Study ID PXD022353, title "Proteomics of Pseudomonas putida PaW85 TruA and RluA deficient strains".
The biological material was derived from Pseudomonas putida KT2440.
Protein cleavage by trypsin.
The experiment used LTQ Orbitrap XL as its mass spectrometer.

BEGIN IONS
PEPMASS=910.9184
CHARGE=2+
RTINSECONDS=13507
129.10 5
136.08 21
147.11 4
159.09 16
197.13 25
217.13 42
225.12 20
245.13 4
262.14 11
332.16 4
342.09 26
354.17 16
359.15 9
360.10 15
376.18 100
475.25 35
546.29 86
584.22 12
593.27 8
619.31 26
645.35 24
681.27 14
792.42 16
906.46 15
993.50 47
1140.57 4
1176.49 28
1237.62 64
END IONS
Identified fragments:
  147.11 y1+
  262.14 y2+
  376.18 y3+
  475.25 y4+
  546.29 y5+
  645.35 y6+
  792.42 y7+
  906.46 y8+
  993.50 y9+
  1140.57 y10+
  1237.62 y11+
  619.31 y11++
  225.12 b2+
  354.17 b3+
  584.22 b5+
  681.27 b6+
  1176.49 b10+
  129.10 y1-H2O+
  359.15 y3-NH3+
  197.13 a2+
  217.13 int(PF-CO)
  245.13 int(PF)
  332.16 int(PFS)
  342.09 int(EDD-H2O)
  360.10 int(EDD)
  593.27 int(PFSNF)
Sequence: (-17.03)-QLEDDPFSNFVAVNDK, 99%
Modified residues: cyclisation to pyroglutamate on the N-terminus
Elemental formula: C81H117N19O29
Calculated mass: 1819.8265 Da
Intensity explained: 95%
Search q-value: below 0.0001
Taxon: Pseudomonas putida
Order not shown by the fragments: Q1-L2